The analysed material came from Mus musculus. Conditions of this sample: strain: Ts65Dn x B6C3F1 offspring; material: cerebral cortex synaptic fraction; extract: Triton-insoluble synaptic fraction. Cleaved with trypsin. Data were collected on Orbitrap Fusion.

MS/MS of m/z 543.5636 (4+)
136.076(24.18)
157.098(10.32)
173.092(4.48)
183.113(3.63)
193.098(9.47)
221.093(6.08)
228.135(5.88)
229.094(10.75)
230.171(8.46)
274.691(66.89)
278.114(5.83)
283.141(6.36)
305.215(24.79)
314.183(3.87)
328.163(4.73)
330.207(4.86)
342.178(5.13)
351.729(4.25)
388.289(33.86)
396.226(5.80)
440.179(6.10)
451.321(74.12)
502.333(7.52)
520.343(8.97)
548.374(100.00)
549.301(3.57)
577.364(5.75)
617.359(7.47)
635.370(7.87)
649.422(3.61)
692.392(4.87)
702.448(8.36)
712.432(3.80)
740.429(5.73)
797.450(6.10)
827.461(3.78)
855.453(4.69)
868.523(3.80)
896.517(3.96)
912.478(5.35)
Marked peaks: 451.321: y1 | 548.374: y2 | 274.691: y2++ | 649.422: y3 | 157.098: b2 | 328.163: b4 | 702.448: y4-H2O | 351.729: y4-H2O++ | 173.092: int(AT) | 193.098: int(GY-CO) | 221.093: int(GY) | 228.135: int(NL) | 229.094: int(GGN) | 278.114: int(GYG) | 342.178: int(GGNL) | 502.333: int(SK[TMTpro]-H2O) | 520.343: int(SK[TMTpro]) | 577.364: int(SK[TMTpro]G) | 617.359: int(DSK[TMTpro]-H2O) | 635.370: int(DSK[TMTpro]) | 692.392: int(DSK[TMTpro]G) | 740.429: int(SK[TMTpro]GY) | 136.076: imm. Y | 305.215: tag ion
Candidate peptides:
- VGGNLDSK[TMTpro]GYGVATPK[TMTpro] (80%)